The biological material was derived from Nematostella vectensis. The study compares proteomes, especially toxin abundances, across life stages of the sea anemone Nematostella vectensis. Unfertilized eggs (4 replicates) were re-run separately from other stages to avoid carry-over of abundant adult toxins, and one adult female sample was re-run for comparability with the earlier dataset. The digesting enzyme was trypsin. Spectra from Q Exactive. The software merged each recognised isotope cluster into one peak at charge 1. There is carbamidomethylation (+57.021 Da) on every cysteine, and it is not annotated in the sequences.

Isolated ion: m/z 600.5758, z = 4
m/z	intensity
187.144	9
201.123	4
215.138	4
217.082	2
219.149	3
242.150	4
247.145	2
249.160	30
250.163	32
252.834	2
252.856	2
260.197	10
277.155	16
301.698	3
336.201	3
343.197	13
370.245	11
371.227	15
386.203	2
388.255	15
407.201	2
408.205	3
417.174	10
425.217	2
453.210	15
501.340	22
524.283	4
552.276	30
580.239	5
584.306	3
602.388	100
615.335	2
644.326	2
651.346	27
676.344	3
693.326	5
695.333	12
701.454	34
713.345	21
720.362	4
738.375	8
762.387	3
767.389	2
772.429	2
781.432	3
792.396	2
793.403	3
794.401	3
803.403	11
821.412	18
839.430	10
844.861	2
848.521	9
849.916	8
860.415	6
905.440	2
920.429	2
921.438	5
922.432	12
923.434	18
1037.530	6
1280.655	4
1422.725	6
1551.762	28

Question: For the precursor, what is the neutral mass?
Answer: 2398.274 Da. Working: subtract the proton mass 1.00728 from the m/z, then multiply by 4.

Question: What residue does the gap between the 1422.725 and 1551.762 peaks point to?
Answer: The gap comes to 129.037. The residue that fits is glutamate (E), residue mass 129.043.

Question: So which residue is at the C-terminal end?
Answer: Lysine (K)

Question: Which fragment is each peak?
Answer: y2 +LK = 260.197, y3 +Q = 388.255, y4 +I = 501.340, y5 +T = 602.388, y5++ = 301.698, y6 +V = 701.454, y7 +F = 848.521, b2 +SE = 217.082, b4 +VH = 453.210, b5 +V = 552.276, b6 +V = 651.346, b7 +S = 738.375, b8 +T = 839.430, b10 +PT = 1037.530, b12 +KD = 1280.655, b13++ +A = 676.344, b14 +A = 1422.725, b15 +E = 1551.762, b16++ +F = 849.916, y3-H2O = 370.245, y3-NH3 = 371.227, y14-NH3++ = 772.429, b7-H2O = 720.362, b8-H2O = 821.412, b15-H2O++ = 767.389, a4 = 425.217, a5 = 524.283, internal TI-CO = 187.144, internal VT = 201.123, internal TI = 215.138, internal FV-CO = 219.149, internal IQ = 242.150, internal FV = 247.145, internal VHV = 336.201, internal TIQ = 343.197, internal KDAA = 386.203, internal PTKDAA = 584.306

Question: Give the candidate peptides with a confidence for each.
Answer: SEVHVVSTPTKDAAEFVTIQLK
ID confidence: 0.99

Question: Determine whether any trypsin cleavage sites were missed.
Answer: 1, on the C-terminal side of K11.